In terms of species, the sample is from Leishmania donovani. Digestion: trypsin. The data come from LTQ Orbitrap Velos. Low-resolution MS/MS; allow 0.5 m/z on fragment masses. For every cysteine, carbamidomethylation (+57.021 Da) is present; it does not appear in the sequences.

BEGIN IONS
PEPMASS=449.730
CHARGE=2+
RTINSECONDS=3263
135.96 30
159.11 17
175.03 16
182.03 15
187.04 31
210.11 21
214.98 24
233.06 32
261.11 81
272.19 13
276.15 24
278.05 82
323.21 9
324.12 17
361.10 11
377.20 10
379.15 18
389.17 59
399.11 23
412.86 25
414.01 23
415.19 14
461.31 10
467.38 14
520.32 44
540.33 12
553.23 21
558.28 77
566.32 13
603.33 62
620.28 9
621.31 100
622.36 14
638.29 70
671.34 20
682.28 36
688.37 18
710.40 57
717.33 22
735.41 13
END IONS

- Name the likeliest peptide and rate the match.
  YNTMLTR
Confidence: near certain, 99%

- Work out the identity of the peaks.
  175.03 y1, 261.11 b2-NH3 or y4++, 276.15 y2, 278.05 b2, 361.10 b3-H2O, 379.15 b3, 389.17 y3, 520.32 y4, 621.31 y5, 622.36 y5 13C, 717.33 y6-H2O, 735.41 y6